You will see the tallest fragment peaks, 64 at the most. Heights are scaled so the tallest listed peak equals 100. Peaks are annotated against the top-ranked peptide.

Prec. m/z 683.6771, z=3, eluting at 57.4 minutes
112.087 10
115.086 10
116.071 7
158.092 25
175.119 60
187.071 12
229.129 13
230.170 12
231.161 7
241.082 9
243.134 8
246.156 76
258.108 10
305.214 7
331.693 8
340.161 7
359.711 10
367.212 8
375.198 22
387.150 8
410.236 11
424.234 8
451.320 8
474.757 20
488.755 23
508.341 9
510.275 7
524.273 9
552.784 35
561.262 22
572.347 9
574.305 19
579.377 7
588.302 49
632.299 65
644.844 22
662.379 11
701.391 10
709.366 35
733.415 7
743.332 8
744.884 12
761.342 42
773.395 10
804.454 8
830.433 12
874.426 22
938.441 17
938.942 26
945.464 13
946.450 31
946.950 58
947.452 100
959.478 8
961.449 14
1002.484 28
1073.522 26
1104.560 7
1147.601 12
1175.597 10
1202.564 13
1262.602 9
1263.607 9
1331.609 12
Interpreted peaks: 175.119: y1 | 246.156: y2 | 375.198: y3 | 561.262: y5 | 632.299: y6 | 761.342: y7 | 874.426: y8 | 945.464: y9 | 1002.484: y10 | 1073.522: y11 | 1202.564: y12 | 1331.609: y13 | 231.161: b1++ | 359.711: b3++ | 424.234: b4++ | 488.755: b5++ | 524.273: b6++ | 1104.560: b7 | 552.784: b7++ | 1175.597: b8 | 588.302: b8++ | 644.844: b9++ | 709.366: b10++ | 744.884: b11++ | 773.395: b12++ | 158.092: y1-NH3 | 229.129: y2-NH3 | 743.332: y7-H2O | 572.347: b2-NH3 | 701.391: b3-NH3 | 830.433: b4-NH3 | 959.478: b5-NH3 | 1147.601: a8 | 187.071: int GE | 243.134: int LE | 258.108: int QE | 387.150: int QEE | 112.087: immonium R-NH3 | 305.214: intact tag
What it could be:
1. [TMTpro]-RQEEEAGALEAGEEAR (confidence 99%)
Mods: a TMTpro tag on the N-terminus; Intensity explained: 65%; Backbone bonds with an ion: 14 of 15; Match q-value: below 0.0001; From protein: Myosin-14 (MYH14, Q7Z406); Taxon: Homo sapiens; Order not shown by the fragments: Q2-E3

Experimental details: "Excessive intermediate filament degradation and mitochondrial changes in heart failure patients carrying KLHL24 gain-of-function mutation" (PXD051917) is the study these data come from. The origin of the sample is Homo sapiens. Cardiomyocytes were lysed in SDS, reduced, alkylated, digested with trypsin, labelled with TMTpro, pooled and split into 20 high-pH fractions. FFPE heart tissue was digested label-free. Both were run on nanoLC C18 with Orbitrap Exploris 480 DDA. Digestion enzyme: trypsin. Run on Orbitrap Exploris 480, fragmented with HCD.